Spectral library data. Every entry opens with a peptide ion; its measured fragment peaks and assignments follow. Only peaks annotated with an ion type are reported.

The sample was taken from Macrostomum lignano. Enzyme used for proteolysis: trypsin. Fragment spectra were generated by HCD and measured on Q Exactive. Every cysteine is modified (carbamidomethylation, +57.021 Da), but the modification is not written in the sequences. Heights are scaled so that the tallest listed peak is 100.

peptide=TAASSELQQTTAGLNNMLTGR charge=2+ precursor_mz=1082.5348
101.072 20 Q immonium
129.066 12 internal AG
145.097 52 a2
158.092 10 y1-17
159.077 18 internal AS
173.092 68 b2
175.119 48 y1
197.129 12 internal LT-18
199.071 13 internal SE-18
215.139 11 internal LT
217.083 21 internal SE
226.119 14 b3-18
230.113 13 internal QT
232.141 85 y2
242.150 27 internal LQ
243.133 11 internal EL
244.130 39 b3
257.125 15 internal QQ
286.104 27 internal SSE-18
304.114 12 internal SSE
313.151 28 b4-18
330.165 14 internal SEL
331.162 29 b4
333.188 100 y3
375.151 10 internal ASSE
400.183 14 b5-18
417.198 19 internal SSEL
446.273 59 y4
529.226 35 b6-18
547.236 31 b6
577.314 20 y5
642.311 20 b7-18
660.322 18 b7
691.359 17 y6
770.366 11 b8-18
788.375 11 b8
805.400 51 y7
918.483 17 y8
975.505 96 y9
1046.542 49 y10
1147.592 50 y11
1248.636 47 y12
1359.665 12 b14
1376.696 33 y13
1504.750 18 y14
Confidence in the match: secure

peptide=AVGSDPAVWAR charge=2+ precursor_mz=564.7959
143.118 100 a2
158.092 7 y1-17
171.113 33 b2
175.119 32 y1
228.134 6 b3
246.156 7 y2
350.200 11 y6^2
359.156 5 internal VGSD
432.235 13 y3
531.304 5 y4
602.339 7 y5
699.394 78 y6
814.414 5 y7
958.476 19 y9
Confidence in the match: secure